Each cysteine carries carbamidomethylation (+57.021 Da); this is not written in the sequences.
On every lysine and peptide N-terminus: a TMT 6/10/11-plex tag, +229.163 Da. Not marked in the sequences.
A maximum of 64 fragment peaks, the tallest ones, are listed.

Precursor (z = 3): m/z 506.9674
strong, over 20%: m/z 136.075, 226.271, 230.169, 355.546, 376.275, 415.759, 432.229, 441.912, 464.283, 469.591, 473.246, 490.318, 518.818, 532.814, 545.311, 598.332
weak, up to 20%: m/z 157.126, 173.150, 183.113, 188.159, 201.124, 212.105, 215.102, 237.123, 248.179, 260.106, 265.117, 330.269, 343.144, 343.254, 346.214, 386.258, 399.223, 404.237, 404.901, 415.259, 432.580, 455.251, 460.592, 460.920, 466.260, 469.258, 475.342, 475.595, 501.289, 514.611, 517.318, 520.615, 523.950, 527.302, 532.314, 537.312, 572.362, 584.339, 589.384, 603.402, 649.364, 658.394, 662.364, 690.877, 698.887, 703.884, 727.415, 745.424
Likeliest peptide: DSIISNANVK (confidence 99%)
Modified residues: only the fixed ones | Elemental formula: C60[13C]8H117N15[15N]2O21 | Monoisotopic mass: 1517.8819 Da | Error: -1.0 ppm | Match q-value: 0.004 | Source protein: Probable JmjC domain-containing histone demethylation protein 2C (JMJD1C, Q15652) | Precursor neutral mass: 1517.880 Da | Residues whose order the peaks leave open: D1-S2, N6-A7
Fragment annotation: y1 +K = 376.275, y2 +V = 475.342, y3 +N = 589.384, b2 +DS = 432.229, b3 +I = 545.311, b4 +I = 658.394, b5 +S = 745.424, y3-NH3 = 572.362, b3-H2O = 527.302, b5-H2O = 727.415, a2 = 404.237, a3 = 517.318, precursor-NH3(3+) = 501.289, intact tag = 230.169

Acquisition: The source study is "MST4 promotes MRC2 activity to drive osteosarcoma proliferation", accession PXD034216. Species sampled: Homo sapiens. Experimental condition: strain: SaOS-2; material: osteosarcoma cells; tmt mix: MST4 overexpression and empty vector control, three replicates each. Protease: trypsin. Recorded with HCD fragmentation (instrument: Orbitrap Fusion).